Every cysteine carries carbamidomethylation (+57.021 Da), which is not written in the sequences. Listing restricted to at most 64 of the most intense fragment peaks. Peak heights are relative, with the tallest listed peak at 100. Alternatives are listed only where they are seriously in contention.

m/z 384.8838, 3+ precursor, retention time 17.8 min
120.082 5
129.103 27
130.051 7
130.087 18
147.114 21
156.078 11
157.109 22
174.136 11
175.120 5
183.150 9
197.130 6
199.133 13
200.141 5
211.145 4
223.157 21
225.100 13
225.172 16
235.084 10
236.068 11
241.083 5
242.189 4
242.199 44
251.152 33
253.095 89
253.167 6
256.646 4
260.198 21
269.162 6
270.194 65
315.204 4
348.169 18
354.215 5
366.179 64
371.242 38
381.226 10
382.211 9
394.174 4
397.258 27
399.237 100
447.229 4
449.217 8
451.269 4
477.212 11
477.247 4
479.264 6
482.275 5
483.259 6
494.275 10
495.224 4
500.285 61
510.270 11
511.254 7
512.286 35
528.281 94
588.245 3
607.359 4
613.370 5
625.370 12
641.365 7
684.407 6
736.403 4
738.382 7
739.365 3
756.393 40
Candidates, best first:
  RIEELDHLK (0.99)
Modifications: none; Chemical formula: C50H85N15O16; Calculated monoisotopic mass: 1151.6299 Da; Explained intensity: 82%; Backbone bonds with an ion: 7 of 8; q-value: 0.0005; From protein: Ribose-phosphate pyrophosphokinase (PrsA, Q1Q7H2); Residues the ladder does not order: R1-I2
Peaks accounted for: y1-H2O at 129.103; y1-NH3 at 130.087; y1 at 147.114; y3++ at 199.133; internal HL-CO at 223.157; internal DH-CO at 225.100; y2-H2O at 242.189; a2 at 242.199; internal HL at 251.152; internal DH at 253.095; b2-NH3 at 253.167; y4++ at 256.646; y2 at 260.198; b2 at 270.194; internal LDH at 366.179; a3 at 371.242; b3-H2O at 381.226; b3-NH3 at 382.211; y3 at 397.258; b3 at 399.237; b7++ at 447.229; internal LDHL at 479.264; y4-H2O at 494.275; internal ELDH at 495.224; a4 at 500.285; b4-H2O at 510.270; b4-NH3 at 511.254; y4 at 512.286; b4 at 528.281; y5-H2O at 607.359; a5 at 613.370; y5 at 625.370; b5 at 641.365; y6-H2O at 736.403; b6-H2O at 738.382; b6-NH3 at 739.365; b6 at 756.393

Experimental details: This sample is of Candidatus Kuenenia stuttgartensis origin. Sample conditions: run type: fraction series; strain: CSTR1; material: cell extract; extract: size exclusion fraction F17 (0.5 mL); fraction: F17. Proteins were proteolysed with trypsin. Run on Orbitrap Fusion, fragmented with HCD.